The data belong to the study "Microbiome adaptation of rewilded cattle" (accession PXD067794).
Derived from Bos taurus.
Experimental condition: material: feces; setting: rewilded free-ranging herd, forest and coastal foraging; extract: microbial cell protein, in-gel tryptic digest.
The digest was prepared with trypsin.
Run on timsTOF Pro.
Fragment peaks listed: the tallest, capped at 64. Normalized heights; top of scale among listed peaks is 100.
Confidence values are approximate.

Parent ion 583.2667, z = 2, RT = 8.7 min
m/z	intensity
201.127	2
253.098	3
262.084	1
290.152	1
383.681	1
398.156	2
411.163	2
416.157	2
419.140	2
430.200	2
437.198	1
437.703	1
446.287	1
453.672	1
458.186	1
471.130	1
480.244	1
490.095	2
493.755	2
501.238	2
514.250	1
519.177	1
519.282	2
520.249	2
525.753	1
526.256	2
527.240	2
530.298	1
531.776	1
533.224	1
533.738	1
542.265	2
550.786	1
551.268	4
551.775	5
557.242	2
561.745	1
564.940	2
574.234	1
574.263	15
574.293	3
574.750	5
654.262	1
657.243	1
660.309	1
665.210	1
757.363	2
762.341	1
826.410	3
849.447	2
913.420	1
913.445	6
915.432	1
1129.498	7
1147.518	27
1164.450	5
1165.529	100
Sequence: DHSAYM(ox)GQIK [very high, 99%]
Elemental formula: C49H76N14O17S; Explained intensity: 61%; Backbone bonds with an ion: 6 of 9; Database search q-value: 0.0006; Order taken from the database: M6-Q8, I9-K10
Fragment matches: [(1165.529, "prec+"), (574.263, "prec-H2O++"), (913.445, "y8+"), (574.750, "prec-NH3++"), (551.775, "prec-CH4SO++ isotope"), (551.268, "prec-CH4SO++"), (253.098, "b2+"), (826.410, "y7+"), (493.755, "y9-CH4SO++"), (849.447, "y8-CH4SO+"), (526.256, "y9++ isotope"), (411.163, "b4+"), (453.672, "b8++"), (525.753, "y9++"), (574.234, "b5+")]